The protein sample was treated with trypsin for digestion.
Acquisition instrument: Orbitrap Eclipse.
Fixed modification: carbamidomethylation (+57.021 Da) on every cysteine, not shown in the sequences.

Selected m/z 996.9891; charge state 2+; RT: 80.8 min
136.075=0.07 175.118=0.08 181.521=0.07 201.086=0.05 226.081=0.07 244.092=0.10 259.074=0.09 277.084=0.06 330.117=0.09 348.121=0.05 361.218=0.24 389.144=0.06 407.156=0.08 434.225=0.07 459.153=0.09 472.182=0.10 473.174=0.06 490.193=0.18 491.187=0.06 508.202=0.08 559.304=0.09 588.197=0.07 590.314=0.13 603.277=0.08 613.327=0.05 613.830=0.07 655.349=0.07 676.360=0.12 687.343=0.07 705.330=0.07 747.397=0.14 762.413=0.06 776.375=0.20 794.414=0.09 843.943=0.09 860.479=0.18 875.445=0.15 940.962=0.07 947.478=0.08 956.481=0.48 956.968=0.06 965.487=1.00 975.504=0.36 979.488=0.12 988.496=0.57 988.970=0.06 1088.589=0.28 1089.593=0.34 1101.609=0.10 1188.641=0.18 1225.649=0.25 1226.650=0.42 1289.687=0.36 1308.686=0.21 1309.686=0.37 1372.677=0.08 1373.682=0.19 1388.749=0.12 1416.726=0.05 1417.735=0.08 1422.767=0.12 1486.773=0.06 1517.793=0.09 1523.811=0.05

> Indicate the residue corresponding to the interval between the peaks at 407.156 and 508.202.
gap=101.046; residue=threonine (T); residue mass=101.048

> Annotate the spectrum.
136.075 -> immonium Y | 175.118 -> y1 | 226.081 -> b2-H2O | 244.092 -> b2 | 361.218 -> y3 | 389.144 -> b3-H2O | 407.156 -> b3 | 490.193 -> b4-H2O | 508.202 -> b4 | 603.277 -> b5-H2O | 613.327 -> y11²⁺ | 613.830 -> y11²⁺ 13C | 676.360 -> y6 | 747.397 -> y7 | 860.479 -> y8 | 875.445 -> y15²⁺ | 975.504 -> y9 | 1088.589 -> y10 | 1089.593 -> y10 13C | 1225.649 -> y11 | 1308.686 -> y12-CH4SO | 1372.677 -> y12

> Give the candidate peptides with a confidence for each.
* ENYTIM[Oxidation]HLDLASLDSVR [0.99]

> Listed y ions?
y1, y3, y6, y7, y8, y9, y10, y11, y12 and y15.

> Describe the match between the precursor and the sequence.
Expected m/z 996.9884; deviation +0.7 ppm.

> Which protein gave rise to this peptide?
Protochlorophyllide reductase, chloroplastic (3PCR, Q01289, Pisum sativum), residues 136 to 152; it is shared, with other genes numbering 1.

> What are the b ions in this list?
b2, b3 and b4.